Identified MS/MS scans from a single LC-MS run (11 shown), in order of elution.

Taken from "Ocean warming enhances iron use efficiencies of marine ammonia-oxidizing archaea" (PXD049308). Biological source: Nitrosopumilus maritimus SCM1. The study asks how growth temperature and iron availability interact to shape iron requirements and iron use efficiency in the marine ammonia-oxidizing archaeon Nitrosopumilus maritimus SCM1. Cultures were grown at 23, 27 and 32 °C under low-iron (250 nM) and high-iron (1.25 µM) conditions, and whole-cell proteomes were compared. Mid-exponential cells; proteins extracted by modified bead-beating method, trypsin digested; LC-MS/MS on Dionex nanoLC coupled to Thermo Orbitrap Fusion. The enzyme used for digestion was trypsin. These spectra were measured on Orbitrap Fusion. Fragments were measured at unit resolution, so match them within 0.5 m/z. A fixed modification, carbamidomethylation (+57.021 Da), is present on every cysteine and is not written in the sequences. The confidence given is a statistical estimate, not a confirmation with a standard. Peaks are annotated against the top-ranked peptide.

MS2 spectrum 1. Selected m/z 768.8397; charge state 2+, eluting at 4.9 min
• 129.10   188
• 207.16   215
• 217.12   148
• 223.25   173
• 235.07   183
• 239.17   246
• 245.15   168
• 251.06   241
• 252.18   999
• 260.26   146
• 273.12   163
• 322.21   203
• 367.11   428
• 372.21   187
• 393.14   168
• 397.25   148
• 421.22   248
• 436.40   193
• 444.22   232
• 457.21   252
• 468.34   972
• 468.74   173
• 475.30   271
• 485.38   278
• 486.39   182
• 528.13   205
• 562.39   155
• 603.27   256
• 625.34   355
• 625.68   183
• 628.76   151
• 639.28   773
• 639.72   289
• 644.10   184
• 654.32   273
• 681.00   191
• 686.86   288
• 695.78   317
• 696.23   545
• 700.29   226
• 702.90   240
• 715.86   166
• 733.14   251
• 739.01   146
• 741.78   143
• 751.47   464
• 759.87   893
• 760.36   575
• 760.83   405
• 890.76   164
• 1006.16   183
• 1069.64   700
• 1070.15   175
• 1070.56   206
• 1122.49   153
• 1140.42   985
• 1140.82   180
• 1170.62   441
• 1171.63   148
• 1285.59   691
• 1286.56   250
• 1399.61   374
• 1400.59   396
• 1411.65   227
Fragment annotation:
- b2, 252.18
- b11, 1140.42
- y4 or b4, 468.34
- precursor-H2O^2+, 759.87
- b12^2+, 639.28
- y10, 1069.64
- y12, 1285.59
- y11, 1170.62
- b3, 367.11
- y13 iso1, 1400.59
- y13, 1399.61
- b13^2+, 695.78
- b6 or y6, 654.32
- y12 iso1, 1286.56
- y13^2+, 700.29
- y1-H2O, 129.10
- b2-NH3, 235.07
- b11-H2O, 1122.49
- y3, 397.25
- y11 iso1, 1171.63
- y2, 260.26
Peptide matches:
1. HNDTGEDNADAHLK 0.99
Modifications: none
Calculated monoisotopic mass: 1535.6601 Da
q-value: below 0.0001
Species: Nitrosopumilus maritimus
Order not shown by the fragments: G5-A11

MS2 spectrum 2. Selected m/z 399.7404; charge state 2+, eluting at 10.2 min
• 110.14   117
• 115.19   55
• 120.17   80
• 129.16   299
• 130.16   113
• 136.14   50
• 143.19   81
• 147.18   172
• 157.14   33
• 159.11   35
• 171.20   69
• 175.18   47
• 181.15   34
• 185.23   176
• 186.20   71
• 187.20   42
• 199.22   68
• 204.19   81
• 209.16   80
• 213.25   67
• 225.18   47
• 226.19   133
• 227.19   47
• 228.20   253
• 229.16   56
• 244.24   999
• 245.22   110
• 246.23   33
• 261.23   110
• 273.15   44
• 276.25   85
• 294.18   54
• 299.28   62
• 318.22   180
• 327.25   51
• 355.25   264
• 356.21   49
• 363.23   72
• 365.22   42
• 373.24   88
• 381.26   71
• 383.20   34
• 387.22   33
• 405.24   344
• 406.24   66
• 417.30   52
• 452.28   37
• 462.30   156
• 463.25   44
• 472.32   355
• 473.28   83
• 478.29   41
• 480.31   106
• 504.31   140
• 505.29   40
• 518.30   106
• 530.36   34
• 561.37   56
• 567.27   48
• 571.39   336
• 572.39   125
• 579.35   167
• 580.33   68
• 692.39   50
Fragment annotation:
- y2, 244.24
- y4, 472.32
- y5, 571.39
- y1-H2O, 129.16
- y3-H2O, 355.25
- b3, 228.20
- y1, 147.18
- y2-H2O, 226.19
- y5 iso1, 572.39
- y3, 373.24
- y4 iso1, 473.28
- a4, 299.28
- b2, 115.19
- b4, 327.25
Peptide matches:
1. GGLVVEPK 0.99
Modifications: none
Calculated monoisotopic mass: 797.4647 Da
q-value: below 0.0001
Species: Nitrosopumilus maritimus
Order not shown by the fragments: none

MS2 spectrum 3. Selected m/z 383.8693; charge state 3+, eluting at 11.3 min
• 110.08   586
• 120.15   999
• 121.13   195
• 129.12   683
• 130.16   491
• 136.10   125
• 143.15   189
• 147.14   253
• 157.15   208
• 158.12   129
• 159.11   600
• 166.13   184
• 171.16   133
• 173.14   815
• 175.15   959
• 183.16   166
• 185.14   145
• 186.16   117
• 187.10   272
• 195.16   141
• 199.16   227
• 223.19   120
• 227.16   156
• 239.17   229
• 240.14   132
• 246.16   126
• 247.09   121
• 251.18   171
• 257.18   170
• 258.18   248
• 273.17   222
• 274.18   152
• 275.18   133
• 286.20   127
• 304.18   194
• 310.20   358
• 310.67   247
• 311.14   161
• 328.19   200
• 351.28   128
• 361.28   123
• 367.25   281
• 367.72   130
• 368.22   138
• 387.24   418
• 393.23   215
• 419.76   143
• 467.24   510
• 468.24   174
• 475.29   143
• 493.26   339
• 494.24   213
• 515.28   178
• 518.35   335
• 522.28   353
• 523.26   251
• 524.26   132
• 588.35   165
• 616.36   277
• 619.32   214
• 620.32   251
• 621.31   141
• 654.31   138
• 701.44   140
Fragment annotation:
- immonium F, 120.15
- y1, 175.15
- a2, 173.14
- y3 or b4, 387.24
- y5, 616.36
- y1-H2O, 157.15
- y4, 515.28
- b2-H2O, 183.16
- y8^2+, 475.29
Peptide matches:
1. SIDAFTKPDR 0.98
Modifications: none
Calculated monoisotopic mass: 1148.5826 Da
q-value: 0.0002
Species: Nitrosopumilus maritimus
Order not shown by the fragments: S1-I2, D3-F5, K7-D9

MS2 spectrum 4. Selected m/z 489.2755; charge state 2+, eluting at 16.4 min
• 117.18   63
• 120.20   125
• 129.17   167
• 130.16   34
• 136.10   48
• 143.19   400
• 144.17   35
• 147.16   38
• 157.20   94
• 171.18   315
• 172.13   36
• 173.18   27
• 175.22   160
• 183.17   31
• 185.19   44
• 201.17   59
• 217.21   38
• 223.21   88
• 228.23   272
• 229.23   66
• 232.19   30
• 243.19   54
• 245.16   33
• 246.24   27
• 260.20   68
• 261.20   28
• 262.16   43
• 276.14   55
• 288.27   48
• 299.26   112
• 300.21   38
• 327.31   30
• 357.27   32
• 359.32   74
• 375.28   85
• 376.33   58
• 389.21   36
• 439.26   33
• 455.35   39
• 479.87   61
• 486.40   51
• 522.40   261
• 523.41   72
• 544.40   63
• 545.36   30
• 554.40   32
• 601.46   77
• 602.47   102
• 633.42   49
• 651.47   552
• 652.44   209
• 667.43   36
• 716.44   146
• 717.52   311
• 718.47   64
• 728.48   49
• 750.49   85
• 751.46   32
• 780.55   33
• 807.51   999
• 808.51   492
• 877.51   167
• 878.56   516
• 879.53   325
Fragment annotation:
- y7, 807.51
- y5, 651.47
- y8, 878.56
- y7 iso1, 808.51
- a2, 143.19
- y8 iso1, 879.53
- b2, 171.18
- b3, 228.23
- y4, 522.40
- y5 iso1, 652.44
- y1, 175.22
- a4, 299.26
- y1-H2O, 157.20
- y6, 750.49
- b6-H2O, 601.46
- y3, 359.32
- y4 iso1, 523.41
- y5-H2O, 633.42
- y2, 288.27
- immonium Y, 136.10
- y6 iso1, 751.46
- b4, 327.31
Peptide matches:
1. VAGVEYAIR 0.99
Modifications: none
Calculated monoisotopic mass: 976.5342 Da
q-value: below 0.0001
Species: Nitrosopumilus maritimus
Order not shown by the fragments: none

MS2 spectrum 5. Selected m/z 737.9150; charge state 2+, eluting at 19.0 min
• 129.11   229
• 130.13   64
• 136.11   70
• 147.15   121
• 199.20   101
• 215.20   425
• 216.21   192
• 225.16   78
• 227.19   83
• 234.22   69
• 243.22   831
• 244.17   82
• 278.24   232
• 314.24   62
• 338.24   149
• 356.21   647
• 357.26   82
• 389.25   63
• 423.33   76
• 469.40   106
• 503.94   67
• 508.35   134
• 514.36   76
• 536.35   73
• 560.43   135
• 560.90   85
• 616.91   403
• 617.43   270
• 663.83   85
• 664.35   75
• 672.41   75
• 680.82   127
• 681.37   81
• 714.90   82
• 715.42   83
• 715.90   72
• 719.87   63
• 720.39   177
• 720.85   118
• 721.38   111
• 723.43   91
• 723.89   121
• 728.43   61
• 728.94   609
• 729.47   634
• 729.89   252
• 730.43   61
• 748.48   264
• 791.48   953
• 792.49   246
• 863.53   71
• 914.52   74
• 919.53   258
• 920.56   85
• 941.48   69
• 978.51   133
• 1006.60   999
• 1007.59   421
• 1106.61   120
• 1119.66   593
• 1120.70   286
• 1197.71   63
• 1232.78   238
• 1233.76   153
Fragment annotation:
- y9, 1006.60
- y7, 791.48
- b2, 243.22
- b3, 356.21
- precursor-H2O^2+, 728.94
- y10, 1119.66
- a2, 215.20
- y9 iso1, 1007.59
- y11^2+, 616.91
- y10 iso1, 1120.70
- y8, 919.53
- y7 iso1, 792.49
- y11, 1232.78
- y2, 278.24
- y1-H2O, 129.11
- y11 iso1, 1233.76
- b3-H2O, 338.24
- y10^2+, 560.43
- y4, 508.35
- y1, 147.15
- b4, 469.40
- y8 iso1, 920.56
- b3 iso1, 357.26
- b2-H2O, 225.16
- y9^2+, 503.94
- y3-H2O, 389.25
- b11, 1197.71
Peptide matches:
1. EIIISKPSVTEMK 0.99
Modifications: none
Calculated monoisotopic mass: 1473.8113 Da
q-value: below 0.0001
Species: Nitrosopumilus maritimus
Order not shown by the fragments: E1-I2, P7-V9, T10-E11

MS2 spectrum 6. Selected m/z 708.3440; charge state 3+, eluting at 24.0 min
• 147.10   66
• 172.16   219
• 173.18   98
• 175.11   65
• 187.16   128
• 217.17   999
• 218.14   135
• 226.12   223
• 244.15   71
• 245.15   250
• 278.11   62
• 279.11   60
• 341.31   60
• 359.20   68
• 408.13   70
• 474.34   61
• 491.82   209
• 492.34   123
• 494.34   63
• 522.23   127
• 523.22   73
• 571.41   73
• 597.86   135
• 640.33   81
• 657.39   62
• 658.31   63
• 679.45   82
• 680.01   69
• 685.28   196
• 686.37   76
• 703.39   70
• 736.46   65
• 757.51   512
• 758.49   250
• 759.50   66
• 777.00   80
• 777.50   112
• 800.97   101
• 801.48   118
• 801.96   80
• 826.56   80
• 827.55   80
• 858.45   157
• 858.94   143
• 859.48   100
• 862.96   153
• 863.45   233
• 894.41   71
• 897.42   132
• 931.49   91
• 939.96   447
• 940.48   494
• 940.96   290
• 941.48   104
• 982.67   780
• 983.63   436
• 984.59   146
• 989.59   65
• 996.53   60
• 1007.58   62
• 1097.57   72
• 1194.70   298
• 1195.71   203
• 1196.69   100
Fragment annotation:
- a2, 217.17
- y9, 982.67
- y7, 757.51
- y16^2+, 939.96
- y9 iso1, 983.63
- y11, 1194.70
- y7 iso1, 758.49
- b2, 245.15
- y9^2+, 491.82
- y11 iso1, 1195.71
- y15^2+, 858.45
- y11^2+, 597.86
- y14^2+, 800.97
- y12^2+, 679.45
- b9^2+, 571.41
- y10, 1097.57
- b3, 408.13
- y13^2+, 736.46
- y1, 175.11
- y4, 474.34
- y17^2+, 996.53
Peptide matches:
1. MIYDENYPDPKPGESLVR 0.99
Modifications: none
Calculated monoisotopic mass: 2122.0041 Da
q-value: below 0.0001
Species: Nitrosopumilus maritimus
Order not shown by the fragments: P10-K11, P12-E14, S15-V17

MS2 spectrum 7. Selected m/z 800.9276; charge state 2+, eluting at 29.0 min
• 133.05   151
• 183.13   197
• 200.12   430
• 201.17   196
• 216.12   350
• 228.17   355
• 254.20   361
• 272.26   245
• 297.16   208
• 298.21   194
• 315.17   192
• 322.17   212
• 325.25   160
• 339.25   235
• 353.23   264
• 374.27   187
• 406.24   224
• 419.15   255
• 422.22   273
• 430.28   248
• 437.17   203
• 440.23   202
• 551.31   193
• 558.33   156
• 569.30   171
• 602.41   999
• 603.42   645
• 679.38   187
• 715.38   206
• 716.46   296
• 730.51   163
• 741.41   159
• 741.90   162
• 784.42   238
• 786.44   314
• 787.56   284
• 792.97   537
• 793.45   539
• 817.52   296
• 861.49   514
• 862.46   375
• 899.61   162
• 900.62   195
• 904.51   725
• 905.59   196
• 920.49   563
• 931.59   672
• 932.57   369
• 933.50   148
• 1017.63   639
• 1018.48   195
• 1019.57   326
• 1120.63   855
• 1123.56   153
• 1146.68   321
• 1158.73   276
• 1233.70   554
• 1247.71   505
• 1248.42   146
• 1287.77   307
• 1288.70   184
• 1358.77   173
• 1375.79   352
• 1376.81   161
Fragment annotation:
- y6, 602.41
- b2, 216.12
- y8, 786.44
- y4, 406.24
- b3-H2O, 297.16
- y7, 715.38
- b3, 315.17
- y9, 899.61
Peptide matches:
1. NTVEEELAIPVTTGK 0.90
Modifications: none
Calculated monoisotopic mass: 1599.8356 Da
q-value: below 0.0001
Species: Nitrosopumilus maritimus
Order not shown by the fragments: N1-T2, P10-V11, T12-K15

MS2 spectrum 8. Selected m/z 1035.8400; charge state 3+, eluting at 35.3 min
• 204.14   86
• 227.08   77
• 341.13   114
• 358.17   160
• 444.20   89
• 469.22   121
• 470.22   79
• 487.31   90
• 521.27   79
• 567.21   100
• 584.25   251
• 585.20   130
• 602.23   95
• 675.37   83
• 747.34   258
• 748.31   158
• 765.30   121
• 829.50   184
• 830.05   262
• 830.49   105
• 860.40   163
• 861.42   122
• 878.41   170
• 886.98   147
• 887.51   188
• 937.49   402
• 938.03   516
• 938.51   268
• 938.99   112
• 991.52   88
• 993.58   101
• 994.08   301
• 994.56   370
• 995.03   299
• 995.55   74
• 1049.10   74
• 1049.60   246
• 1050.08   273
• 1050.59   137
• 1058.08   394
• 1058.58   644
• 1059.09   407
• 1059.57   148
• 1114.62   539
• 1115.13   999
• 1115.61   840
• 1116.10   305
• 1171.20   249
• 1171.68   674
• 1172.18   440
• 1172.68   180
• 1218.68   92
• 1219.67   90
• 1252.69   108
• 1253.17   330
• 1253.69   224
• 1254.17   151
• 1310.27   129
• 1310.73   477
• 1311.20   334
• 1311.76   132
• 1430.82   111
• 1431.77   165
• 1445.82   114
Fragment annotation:
- y22^2+, 1114.62
- y19^2+, 937.49
- y21^2+, 1058.08
- y20^2+, 994.08
- b7-H2O, 747.34
- b6-H2O, 584.25
- y23^2+, 1171.20
- y17^2+ or b15-H2O^2+, 829.50
- b8-H2O, 860.40
- b7-H2O iso1, 748.31
- y18^2+ or b16^2+, 886.98
- y25^2+, 1310.27
- b5-H2O, 469.22
- b7, 765.30
- b4-H2O, 341.13
- y15, 1430.82
- y24^2+, 1252.69
- b6, 602.23
- y13, 1218.68
- b5, 487.31
- y4-NH3, 444.20
- b9, 991.52
- y2, 204.14
- y6, 675.37
- b2-H2O, 227.08
- y21-H2O^2+, 1049.10
Peptide matches:
1. EDGGQDYIIQITDARPDTGGLSGATLQEGK 0.90
Modifications: none
Calculated monoisotopic mass: 3104.4898 Da
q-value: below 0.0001
Species: Nitrosopumilus maritimus
Order not shown by the fragments: E1-Q5, T12-R15, P16-D17, T18-A24, T25-E28, G29-K30

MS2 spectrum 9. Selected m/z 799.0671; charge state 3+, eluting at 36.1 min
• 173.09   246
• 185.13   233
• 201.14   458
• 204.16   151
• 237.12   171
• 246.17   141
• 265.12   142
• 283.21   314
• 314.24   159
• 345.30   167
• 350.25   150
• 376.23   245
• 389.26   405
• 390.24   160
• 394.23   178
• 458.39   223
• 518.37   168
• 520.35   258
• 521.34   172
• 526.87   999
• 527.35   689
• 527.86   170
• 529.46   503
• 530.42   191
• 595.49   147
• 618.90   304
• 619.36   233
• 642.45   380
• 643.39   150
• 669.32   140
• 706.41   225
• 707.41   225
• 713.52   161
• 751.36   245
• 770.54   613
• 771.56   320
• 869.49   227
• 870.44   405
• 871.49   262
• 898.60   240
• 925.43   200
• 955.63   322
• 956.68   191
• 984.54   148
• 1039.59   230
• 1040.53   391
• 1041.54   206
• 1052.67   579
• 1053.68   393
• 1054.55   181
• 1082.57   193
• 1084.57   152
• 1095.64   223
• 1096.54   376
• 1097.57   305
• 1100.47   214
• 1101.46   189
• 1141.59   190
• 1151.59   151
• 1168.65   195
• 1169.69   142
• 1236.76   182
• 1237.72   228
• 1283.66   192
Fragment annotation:
- y11^2+, 526.87
- y8, 770.54
- y11, 1052.67
- y5, 529.46
- y11 iso1, 1053.68
- y6, 642.45
- y10, 955.63
- y8 iso1, 771.56
- y13^2+, 618.90
- b3-H2O, 376.23
- y9, 898.60
- y4, 458.39
- b8, 925.43
- y5 iso1, 530.42
- y10 iso1, 956.68
- b10-H2O, 1141.59
- y13, 1236.76
- b3, 394.23
- a2, 237.12
- y3, 345.30
- y7, 713.52
- y6 iso1, 643.39
- b2, 265.12
- y2, 246.17
Peptide matches:
1. YTELSTDDFSPSPGQGAIAIVAR 0.99
Modifications: none
Calculated monoisotopic mass: 2394.1703 Da
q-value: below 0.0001
Species: Nitrosopumilus maritimus
Order not shown by the fragments: Y1-T2, L4-D8, F9-S10, P11-S12, A22-R23

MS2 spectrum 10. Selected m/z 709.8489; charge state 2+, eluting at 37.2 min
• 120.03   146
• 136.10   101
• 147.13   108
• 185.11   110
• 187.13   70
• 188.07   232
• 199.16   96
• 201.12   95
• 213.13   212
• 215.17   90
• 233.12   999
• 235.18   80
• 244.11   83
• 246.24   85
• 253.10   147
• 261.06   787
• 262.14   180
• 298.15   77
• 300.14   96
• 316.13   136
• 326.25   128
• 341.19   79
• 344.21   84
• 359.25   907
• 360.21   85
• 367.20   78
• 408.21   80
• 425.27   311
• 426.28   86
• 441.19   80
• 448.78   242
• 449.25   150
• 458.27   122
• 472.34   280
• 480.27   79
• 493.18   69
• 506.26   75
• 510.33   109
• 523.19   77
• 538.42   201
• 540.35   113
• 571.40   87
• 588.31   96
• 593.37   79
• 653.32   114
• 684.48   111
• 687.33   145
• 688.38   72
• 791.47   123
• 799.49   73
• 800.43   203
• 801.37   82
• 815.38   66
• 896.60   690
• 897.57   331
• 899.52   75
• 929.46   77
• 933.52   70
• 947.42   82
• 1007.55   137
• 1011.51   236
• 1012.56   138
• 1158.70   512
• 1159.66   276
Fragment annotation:
- a2, 233.12
- y3, 359.25
- b2, 261.06
- y8, 896.60
- y10, 1158.70
- y8 iso1, 897.57
- y4, 472.34
- y10 iso1, 1159.66
- y8^2+, 448.78
- y9, 1011.51
- immonium F, 120.03
- y9 iso1, 1012.56
- y6, 684.48
- y1, 147.13
- y5, 571.40
- y3 iso1, 360.21
- y2-H2O or b2-NH3, 244.11
- b8, 947.42
- b3, 408.21
- y3-H2O, 341.19
- b4, 523.19
- b8-H2O, 929.46
- y7, 799.49
Peptide matches:
1. MEFDPDLVIPDK 0.99
Modifications: none
Calculated monoisotopic mass: 1417.6799 Da
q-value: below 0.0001
Species: Nitrosopumilus maritimus
Order not shown by the fragments: M1-E2, P10-D11

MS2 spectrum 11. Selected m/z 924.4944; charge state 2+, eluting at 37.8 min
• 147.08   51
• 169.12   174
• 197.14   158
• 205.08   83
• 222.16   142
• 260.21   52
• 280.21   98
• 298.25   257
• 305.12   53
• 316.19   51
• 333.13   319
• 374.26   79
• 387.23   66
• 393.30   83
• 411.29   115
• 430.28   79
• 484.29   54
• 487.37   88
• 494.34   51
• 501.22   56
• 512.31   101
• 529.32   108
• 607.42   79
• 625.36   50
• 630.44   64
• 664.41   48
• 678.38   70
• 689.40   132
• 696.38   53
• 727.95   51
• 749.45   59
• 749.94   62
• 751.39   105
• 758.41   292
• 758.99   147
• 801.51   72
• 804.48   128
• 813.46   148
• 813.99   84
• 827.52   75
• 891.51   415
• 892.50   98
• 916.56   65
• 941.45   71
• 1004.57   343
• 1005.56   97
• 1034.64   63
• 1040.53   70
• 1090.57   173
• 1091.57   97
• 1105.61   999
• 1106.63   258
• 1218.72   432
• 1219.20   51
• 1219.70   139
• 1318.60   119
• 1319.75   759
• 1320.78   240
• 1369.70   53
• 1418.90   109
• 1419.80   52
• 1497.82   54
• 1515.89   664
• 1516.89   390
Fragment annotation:
- y10, 1105.61
- y12, 1319.75
- y14, 1515.89
- y11, 1218.72
- y8, 891.51
- y14 iso1, 1516.89
- y9, 1004.57
- b3, 333.13
- y14^2+, 758.41
- y10 iso1, 1106.63
- y12 iso1, 1320.78
- y15-H2O^2+, 813.46
- y6, 689.40
- y7, 804.48
- y13, 1418.90
- b5, 529.32
- b5-NH3, 512.31
- y8 iso1, 892.50
- y9 iso1, 1005.56
- y4, 487.37
- b2, 205.08
- b4, 430.28
- y3, 374.26
- b8-NH3, 827.52
- b6, 630.44
- y14-H2O^2+, 749.45
- a5, 501.22
- y14-H2O, 1497.82
- a3, 305.12
- y2, 260.21
- y13 iso1, 1419.80
- y1, 147.08
- b3-NH3, 316.19
Peptide matches:
1. FGQPVTITLSDSDLNLK 0.99
Modifications: none
Calculated monoisotopic mass: 1846.9676 Da
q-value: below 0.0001
Species: Nitrosopumilus maritimus
Order not shown by the fragments: F1-G2, S12-D13